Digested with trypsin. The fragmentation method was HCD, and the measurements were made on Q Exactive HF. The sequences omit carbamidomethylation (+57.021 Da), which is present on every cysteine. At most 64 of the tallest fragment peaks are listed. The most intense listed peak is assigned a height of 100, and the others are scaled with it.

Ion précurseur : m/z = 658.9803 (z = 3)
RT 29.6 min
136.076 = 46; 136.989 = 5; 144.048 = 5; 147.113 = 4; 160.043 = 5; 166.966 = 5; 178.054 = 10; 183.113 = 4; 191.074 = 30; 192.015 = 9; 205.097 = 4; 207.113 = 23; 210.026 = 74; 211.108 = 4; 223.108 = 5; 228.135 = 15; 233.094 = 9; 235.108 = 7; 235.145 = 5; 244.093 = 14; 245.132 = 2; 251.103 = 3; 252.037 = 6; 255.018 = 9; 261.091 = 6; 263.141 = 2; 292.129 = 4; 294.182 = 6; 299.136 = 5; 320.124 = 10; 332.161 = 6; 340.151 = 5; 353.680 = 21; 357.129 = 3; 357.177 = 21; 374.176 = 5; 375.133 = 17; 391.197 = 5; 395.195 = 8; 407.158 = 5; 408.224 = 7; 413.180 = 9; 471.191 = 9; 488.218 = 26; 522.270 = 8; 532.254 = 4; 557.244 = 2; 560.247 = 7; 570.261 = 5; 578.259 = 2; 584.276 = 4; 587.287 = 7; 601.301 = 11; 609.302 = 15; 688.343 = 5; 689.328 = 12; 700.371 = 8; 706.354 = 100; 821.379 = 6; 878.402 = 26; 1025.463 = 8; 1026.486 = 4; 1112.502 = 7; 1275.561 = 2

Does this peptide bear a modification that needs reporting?
Modifications to report: none.

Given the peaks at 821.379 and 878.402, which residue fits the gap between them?
The observed gap, 57.023, agrees with the residue mass of glycine (G), 57.021.

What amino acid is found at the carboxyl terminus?
Lysine, written K.

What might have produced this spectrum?
LNEMIVYSFGDPSNNFK
Estimated confidence: 0.99
Other possibilities: n/a

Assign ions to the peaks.
imm. Y = 136.08; y1 = 147.11; FG internal = 205.10; SF-CO internal = 207.11; b2-NH3 = 211.11; YS-CO internal = 223.11; b2 = 228.14; EM-CO internal = 233.09; SF internal = 235.11; VY-CO internal = 235.15; NE internal = 244.09; MI internal = 245.13; YS internal = 251.10; EM internal = 261.09; VY internal = 263.14; SFG internal = 292.13; y2 = 294.18; PSN internal = 299.14; FGD internal = 320.12; b3-NH3 = 340.15; y6++ = 353.68; b3 = 357.18; EMI internal = 374.18; NEM internal = 375.13; y3-NH3 = 391.20; SFGD internal = 407.16; y3 = 408.22; PSNN internal = 413.18; b4-NH3 = 471.19; b4 = 488.22; y4 = 522.27; PSNNF internal = 560.25; b5-NH3 = 584.28; b5 = 601.30; y5 = 609.30; y6-H2O = 688.34; y6-NH3 = 689.33; b6 = 700.37; y6 = 706.35; y7 = 821.38; y8 = 878.40; y9 = 1025.46; y10 = 1112.50; y11 = 1275.56

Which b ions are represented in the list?
b2, b3, b4, b5 and b6.

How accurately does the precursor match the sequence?
Calculation gives m/z 658.9804, hence an error of -0.1 ppm.